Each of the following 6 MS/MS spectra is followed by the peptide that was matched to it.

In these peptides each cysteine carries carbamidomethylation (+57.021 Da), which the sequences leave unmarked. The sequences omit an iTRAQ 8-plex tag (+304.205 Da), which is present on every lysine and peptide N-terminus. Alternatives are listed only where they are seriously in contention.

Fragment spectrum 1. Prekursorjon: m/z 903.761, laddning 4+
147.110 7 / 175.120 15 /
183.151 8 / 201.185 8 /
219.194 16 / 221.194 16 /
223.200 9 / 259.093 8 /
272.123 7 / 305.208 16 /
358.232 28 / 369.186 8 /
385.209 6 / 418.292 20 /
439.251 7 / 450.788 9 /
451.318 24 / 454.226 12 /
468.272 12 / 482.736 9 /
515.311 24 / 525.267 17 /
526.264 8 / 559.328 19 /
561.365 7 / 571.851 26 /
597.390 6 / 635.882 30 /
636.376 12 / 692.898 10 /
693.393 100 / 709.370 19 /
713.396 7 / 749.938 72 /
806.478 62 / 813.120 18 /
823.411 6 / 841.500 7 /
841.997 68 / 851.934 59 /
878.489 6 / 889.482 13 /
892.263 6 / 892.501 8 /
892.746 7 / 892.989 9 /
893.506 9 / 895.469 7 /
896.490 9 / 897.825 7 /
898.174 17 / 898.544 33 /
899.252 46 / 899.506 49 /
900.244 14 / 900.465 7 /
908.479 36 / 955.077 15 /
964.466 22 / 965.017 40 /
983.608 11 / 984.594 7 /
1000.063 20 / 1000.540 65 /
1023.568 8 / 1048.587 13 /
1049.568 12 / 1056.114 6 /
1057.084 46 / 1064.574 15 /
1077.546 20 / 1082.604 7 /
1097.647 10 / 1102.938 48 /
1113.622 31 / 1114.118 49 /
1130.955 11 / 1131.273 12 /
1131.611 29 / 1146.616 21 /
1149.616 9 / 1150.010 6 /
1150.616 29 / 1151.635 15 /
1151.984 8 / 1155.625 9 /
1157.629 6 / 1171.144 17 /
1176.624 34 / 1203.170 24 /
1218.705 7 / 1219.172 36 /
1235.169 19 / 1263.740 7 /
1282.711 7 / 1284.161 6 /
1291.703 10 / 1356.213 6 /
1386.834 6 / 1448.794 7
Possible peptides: {"YKELQDIIAILGIDELSEEDRLTVAR picked at isotope +1": "99%"}
Modified residues: only the fixed ones | Calculated monoisotopic mass: 3610.0079 Da | Matched intensity: 56% | Bond coverage: 16 of 25 | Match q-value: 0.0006 | Stretches of unproven order: I13-D14, E15-L16, S17-D20, R21-A25
Peak annotations: 693.393 [b6++] | 749.938 [b7++] | 841.997 [b9++] | 1000.540 [y18++] | 806.478 [b8++] | 851.934 [y15++] | 1114.118 [y20++ isotope] | 899.506 [parent-NH3++++ isotope] | 899.252 [parent-NH3++++] | 1057.084 [y19++] | 965.017 [y17++] | 908.479 [y16++] | 898.544 [b10++] | 1113.622 [y20++] | 635.882 [b5++] | 358.232 [y6++] | 571.851 [b4++] | 515.311 [b3++] | 1235.169 [y22++] | 709.370 [y12++] | 1171.144 [y21++] | 955.077 [b11++] | 175.120 [y1] | 1048.587 [y25+++] | 468.272 [b1] | 983.608 [b12++] | 1097.647 [b14++] | 1291.703 [y23++] | 450.788 [b2++] | 259.093 [internal EE] | 1282.711 [y23-H2O++] | 1448.794 [b20++] | 1218.705 [b16++] | 823.411 [y14++] | 1356.213 [y24++]

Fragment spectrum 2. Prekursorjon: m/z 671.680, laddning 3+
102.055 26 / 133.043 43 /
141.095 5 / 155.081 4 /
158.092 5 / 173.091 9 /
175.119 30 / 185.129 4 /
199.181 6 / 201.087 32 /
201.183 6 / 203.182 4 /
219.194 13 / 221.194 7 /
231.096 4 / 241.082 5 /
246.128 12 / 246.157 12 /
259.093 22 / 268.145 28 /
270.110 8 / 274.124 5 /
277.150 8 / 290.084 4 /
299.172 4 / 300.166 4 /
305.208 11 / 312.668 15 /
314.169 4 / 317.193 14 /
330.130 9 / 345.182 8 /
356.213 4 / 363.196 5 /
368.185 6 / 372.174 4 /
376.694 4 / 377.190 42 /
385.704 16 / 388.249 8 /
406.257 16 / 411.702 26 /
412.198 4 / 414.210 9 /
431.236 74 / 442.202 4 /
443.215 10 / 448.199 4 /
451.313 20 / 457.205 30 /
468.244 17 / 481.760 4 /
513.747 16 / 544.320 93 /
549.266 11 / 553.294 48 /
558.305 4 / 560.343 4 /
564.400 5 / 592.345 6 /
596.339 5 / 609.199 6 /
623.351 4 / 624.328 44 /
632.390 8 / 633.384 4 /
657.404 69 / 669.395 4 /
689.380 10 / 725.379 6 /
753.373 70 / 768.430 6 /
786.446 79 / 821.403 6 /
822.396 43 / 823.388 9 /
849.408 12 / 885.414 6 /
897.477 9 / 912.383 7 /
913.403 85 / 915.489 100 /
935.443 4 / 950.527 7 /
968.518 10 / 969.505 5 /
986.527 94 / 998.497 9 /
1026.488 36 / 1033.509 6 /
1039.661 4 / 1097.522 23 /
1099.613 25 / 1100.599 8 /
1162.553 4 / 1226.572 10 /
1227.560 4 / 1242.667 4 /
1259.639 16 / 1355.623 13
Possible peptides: {"TM(ox)AECLAEELINAAR picked at isotope +1": "99%"}
Modified residues: oxidation on M2 | Calculated monoisotopic mass: 2011.0021 Da | Matched intensity: 71% | Bond coverage: 14 of 14 | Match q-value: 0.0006 | Stretches of unproven order: none
Peak annotations: 915.489 [y8] | 986.527 [y9] | 544.320 [y5] | 913.403 [b5] | 786.446 [y7] | 431.236 [y4] | 753.373 [b4] | 657.404 [y6] | 553.294 [b2] | 624.328 [b3] | 133.043 [immonium C(cam)] | 1026.488 [b6] | 201.087 [internal AE] | 175.119 [y1] | 102.055 [immonium E] | 1099.613 [y10] | 1097.522 [b7] | 259.093 [internal EE] | 1259.639 [y11] | 406.257 [b1] | 317.193 [y3] | 1355.623 [b9] | 849.408 [b5-CH4SO] | 246.157 [y2] | 246.128 [internal CL-CO] | 443.215 [internal LAEE] | 968.518 [y9-H2O] | 1226.572 [b8] | 689.380 [b4-CH4SO] | 897.477 [y8-H2O] | 414.210 [y4-NH3] | 330.130 [internal AEE] | 998.497 [a6] | 173.091 [internal AE-CO] | 768.430 [y7-H2O] | 885.414 [a5] | 725.379 [a4] | 241.082 [internal EE-H2O] | 596.339 [a3] | 274.124 [internal CL] | 158.092 [y1-NH3] | 969.505 [y9-NH3] | 299.172 [internal INA] | 372.174 [internal EEL] | 231.096 [internal EE-CO] | 314.169 [internal LAE] | 300.166 [y3-NH3] | 185.129 [internal LA]

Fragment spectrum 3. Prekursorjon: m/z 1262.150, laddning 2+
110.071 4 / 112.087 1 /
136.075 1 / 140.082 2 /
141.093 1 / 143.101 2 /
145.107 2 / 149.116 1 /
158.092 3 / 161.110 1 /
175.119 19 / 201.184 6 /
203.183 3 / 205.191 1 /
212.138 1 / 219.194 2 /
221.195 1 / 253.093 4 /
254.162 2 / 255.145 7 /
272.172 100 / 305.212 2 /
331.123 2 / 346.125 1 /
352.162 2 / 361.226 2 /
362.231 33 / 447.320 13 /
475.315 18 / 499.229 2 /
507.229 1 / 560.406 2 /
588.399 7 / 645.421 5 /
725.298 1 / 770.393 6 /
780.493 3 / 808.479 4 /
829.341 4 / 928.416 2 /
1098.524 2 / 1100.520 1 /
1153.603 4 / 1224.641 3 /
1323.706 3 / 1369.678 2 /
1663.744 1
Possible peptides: {"GILGYTEDAVVSQDFVHDPR picked at isotope +1": "99%"}
Modified residues: only the fixed ones | Calculated monoisotopic mass: 2521.2756 Da | Matched intensity: 88% | Bond coverage: 12 of 19 | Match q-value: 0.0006 | Stretches of unproven order: T6-D8, S12-D14, F15-D18
Peak annotations: 272.172 [y2] | 362.231 [b1] | 175.119 [y1] | 475.315 [b2] | 447.320 [a2] | 588.399 [b3] | 255.145 [y2-NH3] | 770.393 [y6] | 645.421 [b4] | 253.093 [internal HD] | 1153.603 [b8] | 808.479 [b5] | 110.071 [immonium H] | 780.493 [a5] | 1224.641 [b9] | 1323.706 [b10] | 158.092 [y1-NH3] | 560.406 [a3] | 254.162 [y2-H2O] | 305.212 [tag ion] | 331.123 [internal SQD] | 352.162 [internal VHD] | 499.229 [internal DFVH] | 1369.678 [y12] | 346.125 [internal TED] | 507.229 [y4-NH3] | 112.087 [immonium R-NH3] | 136.075 [immonium Y] | 1100.520 [y9]

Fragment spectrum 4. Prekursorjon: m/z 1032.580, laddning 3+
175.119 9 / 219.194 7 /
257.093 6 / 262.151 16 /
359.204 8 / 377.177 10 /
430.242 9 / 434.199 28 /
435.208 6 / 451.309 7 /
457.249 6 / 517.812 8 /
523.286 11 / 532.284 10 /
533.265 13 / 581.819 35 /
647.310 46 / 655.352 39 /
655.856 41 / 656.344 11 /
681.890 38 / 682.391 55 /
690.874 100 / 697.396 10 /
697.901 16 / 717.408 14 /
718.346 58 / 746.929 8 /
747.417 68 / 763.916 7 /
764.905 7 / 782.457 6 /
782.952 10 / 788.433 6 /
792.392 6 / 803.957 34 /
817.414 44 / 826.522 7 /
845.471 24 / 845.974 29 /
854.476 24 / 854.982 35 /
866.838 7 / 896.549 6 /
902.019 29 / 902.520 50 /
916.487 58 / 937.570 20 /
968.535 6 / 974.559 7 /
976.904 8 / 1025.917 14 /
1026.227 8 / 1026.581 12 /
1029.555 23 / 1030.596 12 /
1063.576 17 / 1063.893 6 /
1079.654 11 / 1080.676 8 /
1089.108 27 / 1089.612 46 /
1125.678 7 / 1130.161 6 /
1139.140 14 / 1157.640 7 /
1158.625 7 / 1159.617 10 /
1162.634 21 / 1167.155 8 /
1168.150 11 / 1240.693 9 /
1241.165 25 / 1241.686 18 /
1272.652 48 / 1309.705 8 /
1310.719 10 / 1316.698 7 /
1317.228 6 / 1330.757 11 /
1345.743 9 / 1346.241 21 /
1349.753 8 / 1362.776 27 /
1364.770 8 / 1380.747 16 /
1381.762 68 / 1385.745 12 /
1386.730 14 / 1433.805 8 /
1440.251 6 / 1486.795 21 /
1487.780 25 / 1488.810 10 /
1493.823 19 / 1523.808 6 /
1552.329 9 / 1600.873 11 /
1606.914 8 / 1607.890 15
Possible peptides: {"SNIAGGSTAVFAIITLDQIVVANVGDSR picked at isotope +3": "99%"}
Modified residues: only the fixed ones | Calculated monoisotopic mass: 3091.6820 Da | Matched intensity: 30% | Bond coverage: 19 of 27 | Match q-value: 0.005 | Stretches of unproven order: S1-A9
Peak annotations: 1381.762 [b12 isotope] | 718.346 [y7] | 916.487 [y9] | 1272.652 [y12] | 647.310 [y6] | 817.414 [y8] | 434.199 [y4] | 1029.555 [y10] | 1486.795 [y14] | 1162.634 [b10] | 1493.823 [b13] | 1063.576 [b9] | 262.151 [y2] | 1380.747 [b12] | 533.265 [y5] | 1385.745 [y13] | 377.177 [y3] | 1310.719 [b11 isotope] | 175.119 [y1] | 1309.705 [b11] | 1606.914 [b14] | 1157.640 [y11]

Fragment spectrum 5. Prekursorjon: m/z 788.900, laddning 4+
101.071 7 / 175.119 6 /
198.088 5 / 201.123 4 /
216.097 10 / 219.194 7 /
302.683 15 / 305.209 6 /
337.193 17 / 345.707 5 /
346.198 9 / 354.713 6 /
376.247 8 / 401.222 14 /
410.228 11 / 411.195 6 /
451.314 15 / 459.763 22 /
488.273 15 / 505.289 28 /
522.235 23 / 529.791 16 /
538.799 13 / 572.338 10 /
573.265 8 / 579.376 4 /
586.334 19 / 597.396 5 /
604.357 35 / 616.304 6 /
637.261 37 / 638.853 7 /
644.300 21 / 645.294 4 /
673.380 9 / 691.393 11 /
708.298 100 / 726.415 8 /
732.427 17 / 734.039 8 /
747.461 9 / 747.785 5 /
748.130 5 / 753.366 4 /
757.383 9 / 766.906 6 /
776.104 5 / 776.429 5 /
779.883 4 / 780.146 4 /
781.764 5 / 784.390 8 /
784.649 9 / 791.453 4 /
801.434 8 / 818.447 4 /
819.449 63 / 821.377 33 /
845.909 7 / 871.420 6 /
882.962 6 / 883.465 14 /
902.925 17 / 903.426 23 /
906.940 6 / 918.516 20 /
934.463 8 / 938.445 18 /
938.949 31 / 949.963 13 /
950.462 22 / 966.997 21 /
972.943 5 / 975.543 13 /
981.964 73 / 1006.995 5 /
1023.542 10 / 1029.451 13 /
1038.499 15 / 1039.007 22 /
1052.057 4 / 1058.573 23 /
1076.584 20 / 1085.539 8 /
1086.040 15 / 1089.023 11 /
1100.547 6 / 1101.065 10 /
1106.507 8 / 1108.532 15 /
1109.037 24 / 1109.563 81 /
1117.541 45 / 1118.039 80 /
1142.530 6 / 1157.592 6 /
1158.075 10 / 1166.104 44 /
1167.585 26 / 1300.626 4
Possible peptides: {"AEVSQVGTISANADREIGDLIADAM(ox)ER picked at isotope +1": "99%"}
Modified residues: oxidation on M25 | Calculated monoisotopic mass: 3150.5770 Da | Matched intensity: 74% | Bond coverage: 21 of 26 | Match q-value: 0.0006 | Stretches of unproven order: A13-E16, A24-E26
Peak annotations: 708.298 [y6] | 1109.563 [b19++] | 1118.039 [y21++ isotope] | 981.964 [y18++] | 819.449 [b5] | 1117.541 [y21++] | 1166.104 [b20++] | 637.261 [y5] | 604.357 [b3] | 821.377 [y7] | 938.949 [y17++ isotope] | 505.289 [b2] | 1109.037 [y21-NH3++] | 1058.573 [b8-H2O] | 903.426 [y16++ isotope] | 522.235 [y4] | 1039.007 [y19++ isotope] | 950.462 [y18-CH4SO++ isotope] | 644.300 [y6-CH4SO] | 966.997 [b16++] | 918.516 [b6] | 1076.584 [b8] | 938.445 [y17++] | 902.925 [y16++] | 1086.040 [y21-CH4SO++ isotope] | 1108.532 [y21-H2O++] | 1038.499 [y19++] | 975.543 [b7] | 949.963 [y18-CH4SO++] | 1089.023 [y20++] | 691.393 [b4] | 1023.542 [b17++] | 1101.065 [b19-NH3++] | 1158.075 [y22-H2O++] | 216.097 [internal SQ] | 757.383 [y7-CH4SO] | 673.380 [b4-H2O] | 934.463 [y8] | 1106.507 [y10] | 784.390 [parent-NH3++++] | 573.265 [y5-CH4SO] | 1085.539 [y21-CH4SO++] | 801.434 [b5-H2O] | 376.247 [b1] | 101.071 [immonium Q] | 845.909 [y15++] | 175.119 [y1] | 1157.592 [b20-NH3++] | 305.209 [tag ion] | 411.195 [y7++] | 1100.547 [b19-H2O++] | 972.943 [y18-H2O++] | 198.088 [internal SQ-H2O] | 201.123 [internal IS] | 791.453 [a5] | 1052.057 [b18++]

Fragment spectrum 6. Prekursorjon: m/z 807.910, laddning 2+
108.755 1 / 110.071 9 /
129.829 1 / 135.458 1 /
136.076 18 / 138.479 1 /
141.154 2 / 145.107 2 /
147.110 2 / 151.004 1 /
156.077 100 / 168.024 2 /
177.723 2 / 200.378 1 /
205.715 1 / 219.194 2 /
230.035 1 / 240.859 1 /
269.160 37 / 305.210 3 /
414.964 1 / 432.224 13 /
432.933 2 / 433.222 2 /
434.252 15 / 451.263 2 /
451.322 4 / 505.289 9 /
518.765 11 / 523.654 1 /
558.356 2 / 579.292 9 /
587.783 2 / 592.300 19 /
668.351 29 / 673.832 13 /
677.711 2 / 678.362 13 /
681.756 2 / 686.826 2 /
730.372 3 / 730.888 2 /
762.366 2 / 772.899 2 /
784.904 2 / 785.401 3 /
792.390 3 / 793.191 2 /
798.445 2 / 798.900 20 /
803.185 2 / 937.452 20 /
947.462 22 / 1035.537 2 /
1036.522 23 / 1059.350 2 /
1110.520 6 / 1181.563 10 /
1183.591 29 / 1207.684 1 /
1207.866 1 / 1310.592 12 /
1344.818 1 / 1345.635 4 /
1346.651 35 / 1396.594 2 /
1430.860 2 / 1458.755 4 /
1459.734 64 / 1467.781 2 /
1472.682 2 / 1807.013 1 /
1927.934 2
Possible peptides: {"EAYPGDVFYLH": "99%"}
Modified residues: only the fixed ones | Calculated monoisotopic mass: 1613.8033 Da | Matched intensity: 77% | Bond coverage: 8 of 10 | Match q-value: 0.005 | Stretches of unproven order: P4-D6
Peak annotations: 156.077 [y1] | 1459.734 [b10] | 269.160 [y2] | 1346.651 [b9] | 668.351 [b3] | 1183.591 [b8] | 1036.522 [b7] | 947.462 [y8] | 798.900 [parent-H2O++] | 937.452 [b6] | 136.076 [immonium Y] | 434.252 [b1] | 432.224 [y3] | 678.362 [y5] | 1181.563 [y10] | 505.289 [b2] | 579.292 [y4] | 110.071 [immonium H] | 1110.520 [y9] | 305.210 [tag ion]

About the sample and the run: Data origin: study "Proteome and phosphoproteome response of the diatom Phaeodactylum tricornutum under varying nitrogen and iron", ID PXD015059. Taxon: Phaeodactylum tricornutum. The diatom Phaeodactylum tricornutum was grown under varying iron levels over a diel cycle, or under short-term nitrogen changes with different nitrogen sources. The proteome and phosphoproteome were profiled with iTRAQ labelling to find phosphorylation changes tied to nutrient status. Enzymatic digestion was performed using trypsin. What were the spectra measured on? LTQ Orbitrap Velos.